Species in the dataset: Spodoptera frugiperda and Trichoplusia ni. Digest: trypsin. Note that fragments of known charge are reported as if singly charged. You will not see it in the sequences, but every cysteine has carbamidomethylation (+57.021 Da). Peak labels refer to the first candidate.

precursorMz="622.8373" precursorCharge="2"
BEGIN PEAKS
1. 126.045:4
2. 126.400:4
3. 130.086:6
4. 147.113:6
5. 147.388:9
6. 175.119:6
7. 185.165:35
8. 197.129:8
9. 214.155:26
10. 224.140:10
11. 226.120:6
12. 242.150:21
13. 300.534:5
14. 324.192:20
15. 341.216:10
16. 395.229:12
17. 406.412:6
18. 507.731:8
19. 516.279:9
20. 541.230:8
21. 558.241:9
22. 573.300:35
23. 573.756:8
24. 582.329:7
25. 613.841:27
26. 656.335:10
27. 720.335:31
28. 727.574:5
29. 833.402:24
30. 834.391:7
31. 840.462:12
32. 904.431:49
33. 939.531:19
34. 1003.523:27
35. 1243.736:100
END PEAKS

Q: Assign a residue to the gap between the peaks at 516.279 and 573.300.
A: Observed 57.021, residue mass 57.021, matched to glycine (G).

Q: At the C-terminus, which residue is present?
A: Residue: lysine (K).

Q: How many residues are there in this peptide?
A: It has 13 residues.

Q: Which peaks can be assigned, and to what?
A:
147.113  y1+
516.279  y6+
573.300  y7+
720.335  y8+
1003.523  y11+
242.150  b2+
341.216  b3+
130.086  y1-NH3+
656.335  y8-CH4SO+
840.462  y10-CH4SO+
939.531  y11-CH4SO+
224.140  b2-H2O+
324.192  b3-NH3+
395.229  b4-NH3+
214.155  a2+

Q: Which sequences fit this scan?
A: QLVAIM(ox)GPSGAGK
Est. probability: 0.99

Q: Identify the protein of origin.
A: SFRICE_014393 (SFRICE_014393, A0A2H1WHR2, Spodoptera frugiperda), residues 45 to 57 (not unique: other genes encoding it, 3).

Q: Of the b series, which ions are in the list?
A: b2 and b3.

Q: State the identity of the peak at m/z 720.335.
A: Peak m/z 720.335 -> y8+: the last 8 residues (MGPSGAGK), charge 1+.

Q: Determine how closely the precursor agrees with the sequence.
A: m/z (calc) = 622.8370; error = +0.5 ppm.